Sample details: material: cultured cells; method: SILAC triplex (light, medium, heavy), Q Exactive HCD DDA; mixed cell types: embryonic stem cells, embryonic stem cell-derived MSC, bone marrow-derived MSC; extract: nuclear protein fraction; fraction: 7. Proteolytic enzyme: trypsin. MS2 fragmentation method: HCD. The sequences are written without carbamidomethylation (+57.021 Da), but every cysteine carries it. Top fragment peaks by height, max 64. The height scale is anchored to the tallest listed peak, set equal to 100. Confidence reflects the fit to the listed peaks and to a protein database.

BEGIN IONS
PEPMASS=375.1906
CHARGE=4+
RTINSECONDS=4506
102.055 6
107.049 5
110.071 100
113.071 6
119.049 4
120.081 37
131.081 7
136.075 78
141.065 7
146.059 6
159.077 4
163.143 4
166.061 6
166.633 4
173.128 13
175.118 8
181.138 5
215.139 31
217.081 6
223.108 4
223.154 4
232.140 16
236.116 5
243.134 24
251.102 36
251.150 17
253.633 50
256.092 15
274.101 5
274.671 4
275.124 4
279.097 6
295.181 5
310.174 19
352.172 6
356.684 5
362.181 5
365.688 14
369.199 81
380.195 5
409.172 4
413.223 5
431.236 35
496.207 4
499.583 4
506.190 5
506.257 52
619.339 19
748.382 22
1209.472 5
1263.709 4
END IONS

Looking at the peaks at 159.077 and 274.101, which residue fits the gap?
gap=115.024; residue=aspartate (D); residue mass=115.027

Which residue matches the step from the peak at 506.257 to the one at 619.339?
The residue matching the gap of 113.082 is leucine or isoleucine (L/I), residue mass 113.084.

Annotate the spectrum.
y1+ +R 175.12
y2+ +G 232.14
y3+ +H 369.20
y4+ +H 506.26
y4++ 253.63
y5+ +I 619.34
y5++ 310.17
y6+ +E 748.38
y7++ +L 431.24
b2+ +GT 159.08
b3+ +D 274.10
y3-NH3+ 352.17
y6-H2O++ 365.69
b2-H2O+ 141.07
b3-H2O+ 256.09
b5-H2O+ 506.19
a2+ 131.08
internal LE-CO 215.14
internal TD 217.08
internal YS-CO 223.11
internal IH-CO 223.15
internal LE 243.13
internal YS 251.10
internal IH 251.15
internal HH 275.12
internal DY 279.10
imm E 102.06
imm H 110.07
imm Y 136.08

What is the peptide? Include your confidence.
GTDYSILEIHHGR, probability 99%

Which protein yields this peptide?
Protocadherin Fat 1 (FAT1, Q14517), residues 3873 to 3885.

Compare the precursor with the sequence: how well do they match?
From the calculated m/z, 375.1916, an error of -2.6 ppm follows.